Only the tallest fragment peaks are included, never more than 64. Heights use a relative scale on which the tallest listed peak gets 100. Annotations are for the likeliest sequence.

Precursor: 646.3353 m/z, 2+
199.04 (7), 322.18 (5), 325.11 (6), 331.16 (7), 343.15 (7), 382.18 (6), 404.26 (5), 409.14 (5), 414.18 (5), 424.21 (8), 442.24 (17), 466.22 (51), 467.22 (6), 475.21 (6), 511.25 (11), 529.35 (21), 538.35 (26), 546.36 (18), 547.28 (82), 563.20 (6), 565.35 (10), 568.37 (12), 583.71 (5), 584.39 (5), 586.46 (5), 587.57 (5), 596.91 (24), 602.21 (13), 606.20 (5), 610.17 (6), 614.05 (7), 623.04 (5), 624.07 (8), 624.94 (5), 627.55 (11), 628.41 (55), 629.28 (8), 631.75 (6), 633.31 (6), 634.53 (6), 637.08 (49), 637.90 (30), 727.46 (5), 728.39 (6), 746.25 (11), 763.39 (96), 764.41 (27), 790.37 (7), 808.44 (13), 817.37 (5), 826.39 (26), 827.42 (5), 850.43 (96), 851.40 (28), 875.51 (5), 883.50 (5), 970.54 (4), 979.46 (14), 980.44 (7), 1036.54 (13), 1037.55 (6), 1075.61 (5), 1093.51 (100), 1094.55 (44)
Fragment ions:
| m/z | ion |
|---|---|
| 199.04 | b2 |
| 322.18 | y2 |
| 382.18 | y7(2+) |
| 409.14 | y3 |
| 414.18 | a5 |
| 424.21 | b5-18 |
| 442.24 | b5 |
| 466.22 | y4 |
| 467.22 | y4 isotope |
| 511.25 | b6-18 |
| 529.35 | b6 |
| 538.35 | y11-18(2+) |
| 547.28 | y11(2+) or y5-18 |
| 565.35 | y5 |
| 596.91 | y12(2+) |
| 637.08 | prec-18(2+) |
| 727.46 | b8 |
| 763.39 | y7 |
| 764.41 | y7 isotope |
| 808.44 | b9-18 |
| 826.39 | b9 |
| 827.42 | b9 isotope |
| 850.43 | y8 |
| 851.40 | y8 isotope |
| 883.50 | b10 |
| 970.54 | b11 |
| 979.46 | y9 |
| 980.44 | y9 isotope |
| 1036.54 | y10 |
| 1037.55 | y10 isotope |
| 1093.51 | y11 |
| 1094.55 | y11 isotope |
Best candidate: VVGGESPTVGSFR
Certainty: near certain, 99%
PTMs: none; Chemical formula: C56H90N16O19; Calculated mass: 1290.6568 Da; Mass error: -0.6 ppm; Intensity explained: 74%; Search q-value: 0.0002; Source protein: RNA 2',3'-cyclic phosphodiesterase (thpR, A0A8T5BZZ5); Organism: Haloferax volcanii; Precursor neutral mass: 1290.656 Da; Order not shown by the fragments: P7-T8, F12-R13

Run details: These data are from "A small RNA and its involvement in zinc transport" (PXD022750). The analysed material came from Haloferax volcanii. The sample: strain: H66; genotype: wild type; material: cells; extract: cytosolic fraction; medium: Hv-Ca medium with uracil; time: exponential phase (OD650 0.6-0.74). Digestion was done with trypsin. Acquisition details: instrument LTQ Orbitrap Velos, fragmentation CID. Expect fragment mass errors of up to 0.5 m/z.